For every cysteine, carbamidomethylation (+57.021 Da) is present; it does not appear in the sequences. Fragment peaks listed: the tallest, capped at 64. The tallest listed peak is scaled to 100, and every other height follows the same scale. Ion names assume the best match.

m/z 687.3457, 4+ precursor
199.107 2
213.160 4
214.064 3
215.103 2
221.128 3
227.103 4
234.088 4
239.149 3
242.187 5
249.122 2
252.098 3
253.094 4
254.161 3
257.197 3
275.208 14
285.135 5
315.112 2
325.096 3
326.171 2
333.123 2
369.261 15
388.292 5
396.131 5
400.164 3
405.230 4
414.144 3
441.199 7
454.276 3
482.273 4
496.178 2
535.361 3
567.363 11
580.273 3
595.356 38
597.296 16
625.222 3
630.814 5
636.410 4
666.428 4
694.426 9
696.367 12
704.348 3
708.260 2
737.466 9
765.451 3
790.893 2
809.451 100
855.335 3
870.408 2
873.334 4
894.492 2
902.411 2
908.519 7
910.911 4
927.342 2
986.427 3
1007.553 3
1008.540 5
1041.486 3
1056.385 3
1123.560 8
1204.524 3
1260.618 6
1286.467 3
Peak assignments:
- 696.367: y6
- 809.451: y7 +I
- 405.230: y7++
- 908.519: y8 +V
- 902.411: b8
Best candidate: NSIAMQEQM[+15.9949]LACKGFLVIGYSLEK
Confidence: 50%
Other possibilities: NSIAM[+15.9949]QEQMLACKGFLVIGYSLEK (10%)
Neutral mass: 2745.354 Da

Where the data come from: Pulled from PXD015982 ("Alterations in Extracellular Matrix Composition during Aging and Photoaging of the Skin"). The sample material stems from Homo sapiens. Sample details: material: skin, forearm (sun-exposed); extract: cellular fraction (NaCl/CHAPS). The digesting enzyme was trypsin. Acquisition instrument: LTQ Orbitrap Velos.